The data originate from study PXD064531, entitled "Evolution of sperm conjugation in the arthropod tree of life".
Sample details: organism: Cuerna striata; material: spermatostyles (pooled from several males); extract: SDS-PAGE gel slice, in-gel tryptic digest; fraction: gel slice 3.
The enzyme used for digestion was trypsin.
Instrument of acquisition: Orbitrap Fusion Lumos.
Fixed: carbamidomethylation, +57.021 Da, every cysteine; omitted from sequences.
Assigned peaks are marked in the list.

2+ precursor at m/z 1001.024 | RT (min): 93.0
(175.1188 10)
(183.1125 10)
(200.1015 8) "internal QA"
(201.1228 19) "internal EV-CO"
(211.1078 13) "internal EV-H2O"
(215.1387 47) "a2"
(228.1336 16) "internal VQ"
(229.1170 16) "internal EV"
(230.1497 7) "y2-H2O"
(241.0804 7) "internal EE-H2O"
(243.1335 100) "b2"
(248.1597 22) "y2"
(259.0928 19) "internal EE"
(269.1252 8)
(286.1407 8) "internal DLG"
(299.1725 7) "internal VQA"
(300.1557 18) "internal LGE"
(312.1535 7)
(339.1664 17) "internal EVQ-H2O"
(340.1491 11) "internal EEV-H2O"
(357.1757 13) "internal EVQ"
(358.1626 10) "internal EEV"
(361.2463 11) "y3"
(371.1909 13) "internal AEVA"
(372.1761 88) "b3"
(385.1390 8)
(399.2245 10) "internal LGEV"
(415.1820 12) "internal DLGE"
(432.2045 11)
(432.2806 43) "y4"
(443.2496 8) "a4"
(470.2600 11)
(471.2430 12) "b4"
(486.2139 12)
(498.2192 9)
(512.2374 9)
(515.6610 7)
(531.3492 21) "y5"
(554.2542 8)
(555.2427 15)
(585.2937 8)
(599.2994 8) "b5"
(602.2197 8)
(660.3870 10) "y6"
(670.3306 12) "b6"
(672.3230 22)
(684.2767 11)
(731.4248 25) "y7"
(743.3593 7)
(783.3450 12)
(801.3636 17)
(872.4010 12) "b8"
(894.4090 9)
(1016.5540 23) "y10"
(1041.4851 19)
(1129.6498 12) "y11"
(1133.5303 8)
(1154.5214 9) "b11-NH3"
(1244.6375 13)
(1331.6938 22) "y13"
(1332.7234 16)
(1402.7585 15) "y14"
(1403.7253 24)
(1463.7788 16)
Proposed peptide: LEEVQASDLGEVAEVAITK 99%
Modifications: none
Intensity explained: 70%
Cleavages seen: 13 of 18
Protein match: Heat shock protein 60 (g.30881, A0A1B6GGG3)
Residues the ladder does not order: L1-E2, S7-D8, G10-V12, T18-K19